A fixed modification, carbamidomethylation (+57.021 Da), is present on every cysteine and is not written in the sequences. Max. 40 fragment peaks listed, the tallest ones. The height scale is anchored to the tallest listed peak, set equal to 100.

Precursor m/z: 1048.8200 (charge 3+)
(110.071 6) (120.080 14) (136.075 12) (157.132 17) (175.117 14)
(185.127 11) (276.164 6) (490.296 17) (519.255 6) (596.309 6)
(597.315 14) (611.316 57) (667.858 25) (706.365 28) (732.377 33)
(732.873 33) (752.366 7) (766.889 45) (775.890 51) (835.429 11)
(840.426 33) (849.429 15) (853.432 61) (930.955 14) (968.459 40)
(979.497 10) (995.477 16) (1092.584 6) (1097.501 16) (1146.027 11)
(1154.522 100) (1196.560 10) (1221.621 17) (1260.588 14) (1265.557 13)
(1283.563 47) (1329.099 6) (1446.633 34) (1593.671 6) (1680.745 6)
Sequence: ALSSQHQARIEIESFYEGEDFSETLTR with an M+1 precursor [0.90]
Modifications: none | Molecular formula: C136H207N37O49 | Backbone bonds with an ion: 19 of 26 | Protein: Endoplasmic reticulum chaperone BiP (HSPA5, P11021) | Taxon: Homo sapiens
Assigned peaks:
(110.071 6) [immonium H] (120.080 14) [immonium F] (136.075 12) [immonium Y] (157.132 17) [a2] (175.117 14) [y1]
(185.127 11) [b2] (276.164 6) [y2] (490.296 17) [y4] (519.255 6) [n/a] (596.309 6) [n/a]
(597.315 14) [n/a] (611.316 57) [b11^2+] (667.858 25) [b12^2+] (706.365 28) [y6] (732.377 33) [b13^2+]
(732.873 33) [b13^2+ iso1] (752.366 7) [b7] (766.889 45) [b14-18^2+] (775.890 51) [b14^2+] (835.429 11) [y7-18]
(840.426 33) [b15-18^2+] (849.429 15) [b15^2+] (853.432 61) [y7] (930.955 14) [b16^2+] (968.459 40) [y8]
(979.497 10) [b9] (995.477 16) [b17^2+] (1092.584 6) [b10] (1097.501 16) [y9] (1146.027 11) [b20^2+]
(1154.522 100) [y10] (1196.560 10) [y20^2+] (1221.621 17) [b11] (1260.588 14) [y21^2+] (1265.557 13) [y11-18]
(1283.563 47) [y11] (1329.099 6) [n/a] (1446.633 34) [y12] (1593.671 6) [n/a] (1680.745 6) [n/a]

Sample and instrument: The sample derives from Homo sapiens. The protease here was trypsin. Fragmented by HCD.